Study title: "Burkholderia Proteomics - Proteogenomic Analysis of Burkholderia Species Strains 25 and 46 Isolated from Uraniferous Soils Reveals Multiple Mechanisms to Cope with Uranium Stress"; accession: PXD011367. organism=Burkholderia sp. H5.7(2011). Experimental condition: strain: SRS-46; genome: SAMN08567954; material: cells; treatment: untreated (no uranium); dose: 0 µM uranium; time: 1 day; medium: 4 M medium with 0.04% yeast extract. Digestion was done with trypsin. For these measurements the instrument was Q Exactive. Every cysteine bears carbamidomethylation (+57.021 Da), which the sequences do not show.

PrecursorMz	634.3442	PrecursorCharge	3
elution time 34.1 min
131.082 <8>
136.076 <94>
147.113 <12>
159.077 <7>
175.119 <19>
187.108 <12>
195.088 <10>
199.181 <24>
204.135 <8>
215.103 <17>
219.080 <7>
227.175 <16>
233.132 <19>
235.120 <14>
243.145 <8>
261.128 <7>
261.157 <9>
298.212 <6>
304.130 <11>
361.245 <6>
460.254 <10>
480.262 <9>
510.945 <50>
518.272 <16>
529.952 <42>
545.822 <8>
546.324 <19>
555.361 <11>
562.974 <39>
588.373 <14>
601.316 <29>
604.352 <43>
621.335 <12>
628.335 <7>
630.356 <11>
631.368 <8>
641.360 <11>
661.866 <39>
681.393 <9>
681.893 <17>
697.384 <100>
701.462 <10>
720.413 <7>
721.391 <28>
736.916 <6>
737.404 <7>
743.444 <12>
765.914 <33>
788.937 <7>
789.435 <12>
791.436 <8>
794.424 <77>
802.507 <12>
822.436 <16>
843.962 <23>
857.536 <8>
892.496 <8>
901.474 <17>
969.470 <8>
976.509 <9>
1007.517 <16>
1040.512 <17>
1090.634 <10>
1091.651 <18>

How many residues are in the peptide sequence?
Residue count: 17.

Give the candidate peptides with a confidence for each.
VDVGHADAYYVRPAIVR, near certain

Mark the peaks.
136.076: imm. Y, 175.119: y(1), 187.108: a(2), 195.088: internal GH, 215.103: b(2), 529.952: y(14)^3, 555.361: y(5), 562.974: y(15)^3, 601.316: y(16)^3, 604.352: y(10)^2, 628.335: p-H2O^3, 661.866: y(11)^2, 697.384: y(12)^2, 765.914: y(13)^2, 794.424: y(14)^2, 843.962: y(15)^2, 901.474: y(16)^2